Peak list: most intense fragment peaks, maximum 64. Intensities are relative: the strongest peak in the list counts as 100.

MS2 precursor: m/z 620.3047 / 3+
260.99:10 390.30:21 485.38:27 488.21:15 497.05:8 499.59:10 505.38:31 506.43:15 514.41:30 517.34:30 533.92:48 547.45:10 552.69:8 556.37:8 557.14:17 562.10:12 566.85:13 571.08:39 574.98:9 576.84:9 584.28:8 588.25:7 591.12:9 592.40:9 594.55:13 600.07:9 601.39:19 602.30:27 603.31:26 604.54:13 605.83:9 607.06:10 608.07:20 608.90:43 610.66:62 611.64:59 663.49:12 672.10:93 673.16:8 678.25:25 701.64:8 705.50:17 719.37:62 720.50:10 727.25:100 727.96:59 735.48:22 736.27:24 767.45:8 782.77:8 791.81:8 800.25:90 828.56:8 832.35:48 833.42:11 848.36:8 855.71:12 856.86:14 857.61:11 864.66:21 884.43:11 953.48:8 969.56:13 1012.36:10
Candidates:
  MEKQPLYHLVDDNEK, 0.99
PTMs: none; Formula: C81H127N21O27S; Theoretical neutral mass: 1857.8931 Da; Error: -0.4 ppm; Intensity explained: 50%
Ions assigned:
* 260.99 = b2+
* 390.30 = y3+
* 485.38 = y8++
* 505.38 = y4+
* 514.41 = b8++
* 517.34 = b4+
* 533.92 = y13+++
* 566.85 = y9++
* 571.08 = b9++
* 576.84 = y14+++
* 602.30 = y5-H2O+
* 672.10 = y11++
* 678.25 = b11++
* 719.37 = y6+
* 720.50 = y6+ isotope
* 735.48 = b12++
* 736.27 = y12++
* 800.25 = y13++
* 832.35 = y7+
* 833.42 = y7+ isotope
* 856.86 = b14++
* 864.66 = y14++
* 969.56 = y8+

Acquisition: Species in the dataset: Bathymodiolus thermophilus and Bathymodiolus azoricus. Sample details: material: gill tissue. Digested with trypsin. Low-resolution MS/MS; allow 0.5 m/z on fragment masses.